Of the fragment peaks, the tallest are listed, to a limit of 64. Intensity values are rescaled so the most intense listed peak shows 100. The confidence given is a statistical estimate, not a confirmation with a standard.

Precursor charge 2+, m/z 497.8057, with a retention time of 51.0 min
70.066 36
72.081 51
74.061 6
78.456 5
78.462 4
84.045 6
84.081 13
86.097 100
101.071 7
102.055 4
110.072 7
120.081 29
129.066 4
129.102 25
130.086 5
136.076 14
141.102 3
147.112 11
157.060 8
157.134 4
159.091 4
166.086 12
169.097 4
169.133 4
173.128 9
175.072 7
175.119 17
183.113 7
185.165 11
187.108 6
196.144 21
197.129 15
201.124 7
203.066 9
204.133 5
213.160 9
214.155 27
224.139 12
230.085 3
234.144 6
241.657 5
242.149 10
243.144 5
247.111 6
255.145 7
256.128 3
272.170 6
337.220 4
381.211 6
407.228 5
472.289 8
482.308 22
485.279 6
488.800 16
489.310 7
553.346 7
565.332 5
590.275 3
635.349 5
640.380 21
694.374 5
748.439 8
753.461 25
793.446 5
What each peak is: 175.12 [y1 +R], 272.17 [y2 +P], 482.31 [y4 +PL], 241.66 [y4++], 553.35 [y5 +A], 640.38 [y6 +S], 753.46 [y7 +L], 242.15 [b2 +QI], 255.15 [y2-NH3], 224.14 [b2-H2O], 337.22 [b3-H2O], 101.07 [a1], 214.16 [a2], 488.80 [prec-H2O++], 141.10 [int. AP-CO], 169.10 [int. AP], 173.13 [int. LS-CO], 183.11 [int. LS-H2O], 201.12 [int. LS], 256.13 [int. SAP], 70.07 [Imm-P], 84.05 [Imm-Q-NH3], 86.10 [Imm-L/I]
Peptide call: QILSAPLPR (high, 99%)
Elemental formula: C45H79N13O12
Theoretical neutral mass: 993.5971 Da
Mass error: -0.3 ppm
Backbone bonds with an ion: 6 of 8
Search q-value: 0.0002
Taxon: Homo sapiens
Observed mass: 993.597 Da
Order not shown by the fragments: Q1-I2, P6-L7
Apparently also in the isolation window: SDVEAIFSK (2+), giving 147.11 [y1], 203.07 [b2], 234.14 [y2], 381.21 [y3], 565.33 [y5], 694.37 [y6], 793.45 [y7]

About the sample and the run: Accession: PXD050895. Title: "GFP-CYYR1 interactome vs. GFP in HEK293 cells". Organism: Homo sapiens. Sample details: strain: HEK293; material: cell lysate; extract: GFP-Trap affinity pull-down. Cleavage enzyme: trypsin. How were the spectra acquired? On Q Exactive HF-X, using HCD.